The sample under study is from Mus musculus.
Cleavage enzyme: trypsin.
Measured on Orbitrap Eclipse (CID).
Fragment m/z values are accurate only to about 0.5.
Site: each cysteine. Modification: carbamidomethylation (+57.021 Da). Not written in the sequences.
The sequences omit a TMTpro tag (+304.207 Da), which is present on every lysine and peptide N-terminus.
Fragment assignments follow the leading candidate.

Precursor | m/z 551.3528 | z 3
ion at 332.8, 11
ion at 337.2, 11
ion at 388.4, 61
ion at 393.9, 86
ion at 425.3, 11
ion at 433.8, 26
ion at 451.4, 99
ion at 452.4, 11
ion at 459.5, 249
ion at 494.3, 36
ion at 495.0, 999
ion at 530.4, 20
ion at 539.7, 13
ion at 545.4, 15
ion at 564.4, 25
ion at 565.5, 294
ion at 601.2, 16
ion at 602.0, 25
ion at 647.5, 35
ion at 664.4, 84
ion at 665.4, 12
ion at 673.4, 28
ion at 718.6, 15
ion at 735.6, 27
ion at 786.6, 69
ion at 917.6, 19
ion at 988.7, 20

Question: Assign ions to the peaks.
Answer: 393.9: b5++; 433.8: y5++; 451.4: y1; 452.4: y1 M+1; 459.5: b6++; 495.0: b7++; 565.5: y2; 647.5: y3-NH3; 664.4: y3; 665.4: y3 M+1; 673.4: b4; 735.6: y4; 786.6: b5; 917.6: b6; 988.7: b7

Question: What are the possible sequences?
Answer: VVAVIMAVNK (confident, 99%)

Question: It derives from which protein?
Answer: Rod cGMP-specific 3',5'-cyclic phosphodiesterase subunit beta (Pde6b, P23440), residues 186 to 195.

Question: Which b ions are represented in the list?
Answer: b4, b5, b6 and b7.